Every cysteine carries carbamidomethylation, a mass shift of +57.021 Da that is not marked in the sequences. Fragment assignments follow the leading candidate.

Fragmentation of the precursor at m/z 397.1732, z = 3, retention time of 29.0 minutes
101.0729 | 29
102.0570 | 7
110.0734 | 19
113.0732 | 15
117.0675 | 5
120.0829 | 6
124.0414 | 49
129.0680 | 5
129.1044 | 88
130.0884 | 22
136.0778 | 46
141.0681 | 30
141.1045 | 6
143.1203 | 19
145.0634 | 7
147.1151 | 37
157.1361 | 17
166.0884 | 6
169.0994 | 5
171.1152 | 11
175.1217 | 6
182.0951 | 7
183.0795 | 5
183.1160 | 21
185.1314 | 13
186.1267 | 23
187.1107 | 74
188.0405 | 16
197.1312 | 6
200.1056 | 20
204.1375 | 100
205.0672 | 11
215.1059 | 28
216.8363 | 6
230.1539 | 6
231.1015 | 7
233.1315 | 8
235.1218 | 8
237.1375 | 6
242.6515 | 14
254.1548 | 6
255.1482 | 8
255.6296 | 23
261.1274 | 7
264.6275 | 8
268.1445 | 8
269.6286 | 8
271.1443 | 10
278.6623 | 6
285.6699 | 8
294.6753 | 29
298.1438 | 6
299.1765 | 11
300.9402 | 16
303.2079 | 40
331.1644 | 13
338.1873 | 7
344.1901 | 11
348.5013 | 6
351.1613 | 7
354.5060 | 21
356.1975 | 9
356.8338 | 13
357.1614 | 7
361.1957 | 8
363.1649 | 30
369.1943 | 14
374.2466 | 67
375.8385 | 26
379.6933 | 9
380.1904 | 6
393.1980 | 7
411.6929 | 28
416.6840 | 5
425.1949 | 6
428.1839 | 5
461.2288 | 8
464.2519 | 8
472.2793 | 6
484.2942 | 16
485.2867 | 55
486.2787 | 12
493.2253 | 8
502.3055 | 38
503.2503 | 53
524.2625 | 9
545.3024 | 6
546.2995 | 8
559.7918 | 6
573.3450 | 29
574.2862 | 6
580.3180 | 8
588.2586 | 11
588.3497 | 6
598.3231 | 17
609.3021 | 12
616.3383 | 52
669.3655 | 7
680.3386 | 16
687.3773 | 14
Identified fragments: imm H (110.0734), y1-H2O (129.1044), y1-NH3 (130.0884), imm Y (136.0778), b2-CH4SO (141.0681), y1 (147.1151), b2 (205.0672), y2-NH3 (261.1274), y5-CH4SO^2+ (331.1644), y3-CH4SO (361.1957), y5^2+ (363.1649), p-CH4SO^3+ (375.8385), y6-CH4SO^2+ (379.6933), y6^2+ (411.6929), y3 (425.1949), y7-CH4SO^2+ (461.2288), y7^2+ (493.2253), y4-CH4SO (524.2625), y4 (588.2586)
Best hit: GM[Oxidation]YPHYM[Oxidation]MK
Certainty: toss-up
Alternative assignments: GM[Oxidation]YPHYMM[Oxidation]K [toss-up]
From protein: Glutamine--fructose-6-phosphate aminotransferase [isomerizing] (glmS, A0A2X0QFP9) | Position in protein: 248-256 | Observed mass: 1188.498 Da
Another precursor seems to contribute: GSKTELAQAVGK (3+), giving b2 (145.0634), y2 (204.1375), y3 (303.2079), y4 (374.2466), y5 (502.3055), b5 (503.2503), y6 (573.3450), b6 (616.3383), b7 (687.3773)

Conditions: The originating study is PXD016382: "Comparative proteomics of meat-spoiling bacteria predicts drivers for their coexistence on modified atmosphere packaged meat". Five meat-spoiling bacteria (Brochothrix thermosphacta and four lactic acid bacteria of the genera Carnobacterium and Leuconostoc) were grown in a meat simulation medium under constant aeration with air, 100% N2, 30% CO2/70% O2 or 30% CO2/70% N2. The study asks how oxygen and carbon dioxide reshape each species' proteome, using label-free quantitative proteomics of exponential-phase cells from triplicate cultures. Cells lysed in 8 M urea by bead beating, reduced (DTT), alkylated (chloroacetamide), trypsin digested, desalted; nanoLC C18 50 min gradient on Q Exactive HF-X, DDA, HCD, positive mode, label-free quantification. Recorded for this sample: material: bacterial cells; medium: meat simulation medium; time: exponential growth phase. Protein cleavage by trypsin. Mass spectrometer: Q Exactive HF-X. Fragmentation method: HCD.